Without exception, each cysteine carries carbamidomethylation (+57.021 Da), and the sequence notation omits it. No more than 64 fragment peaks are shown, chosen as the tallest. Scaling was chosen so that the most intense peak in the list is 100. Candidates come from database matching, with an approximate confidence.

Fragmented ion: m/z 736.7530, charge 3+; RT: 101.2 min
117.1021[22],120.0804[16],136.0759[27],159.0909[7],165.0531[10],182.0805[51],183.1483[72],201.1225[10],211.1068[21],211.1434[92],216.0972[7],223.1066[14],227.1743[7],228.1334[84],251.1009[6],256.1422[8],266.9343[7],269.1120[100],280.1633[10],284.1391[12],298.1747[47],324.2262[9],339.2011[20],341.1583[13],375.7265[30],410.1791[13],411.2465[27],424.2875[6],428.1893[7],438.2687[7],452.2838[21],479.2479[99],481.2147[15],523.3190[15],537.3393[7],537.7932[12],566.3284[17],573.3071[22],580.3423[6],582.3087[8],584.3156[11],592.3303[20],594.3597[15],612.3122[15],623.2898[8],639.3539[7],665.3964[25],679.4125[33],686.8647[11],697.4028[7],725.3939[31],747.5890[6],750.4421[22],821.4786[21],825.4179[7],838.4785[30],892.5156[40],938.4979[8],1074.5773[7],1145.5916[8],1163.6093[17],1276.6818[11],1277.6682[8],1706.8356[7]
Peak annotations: y1 +Y 182.0805 | y2 +S 269.1120 | y4 +PI 479.2479 | y5 +L 592.3303 | b2 +VQ 228.1334 | b4 +PL 438.2687 | b6 +GA 566.3284 | b7 +I 679.4125 | b8 +A 750.4421 | b9 +A 821.4786 | b10 +A 892.5156 | y2-H2O 251.1009 | b2-NH3 211.1068 | internal-PL-CO 183.1483 | internal-IS 201.1225 | internal-PL 211.1434 | internal-GSA 216.0972 | internal-LI 227.1743 | internal-PW-CO 256.1422 | internal-PIS-H2O 280.1633 | internal-PW 284.1391 | internal-PIS 298.1747 | internal-ILP 324.2262 | internal-QPL 339.2011 | internal-PWG 341.1583 | internal-PWGS 428.1893 | internal-PLGAI 452.2838 | internal-PLGAIA 523.3190 | internal-PWGSAL 612.3122 | imm(Y) 136.0759 | imm(W) 159.0909
Call: VQPLGAIAAAPWGSALILPISY [99%]
Mods: none
Formula: C106H166N24O27
Precursor mass error: +0.8 ppm
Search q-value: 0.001
Taxon: Marchantia polymorpha
Residues the ladder does not order: V1-Q2, P3-L4, G5-A6, P11-I17, P19-I20

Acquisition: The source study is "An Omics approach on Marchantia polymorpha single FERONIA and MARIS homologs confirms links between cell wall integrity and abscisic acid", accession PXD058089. Sampled organism(s): Marchantia polymorpha. Recorded for this sample: run type: fraction series; material: thallus with rhizoids; pooled conditions: Tak-1, Tak-2, Mpfer-1, Mpmri-1; extract: strong cation exchange fractionation; fraction: SCX fraction 8. Digestion was done with trypsin. Which instrument and fragmentation? Q Exactive Plus and HCD.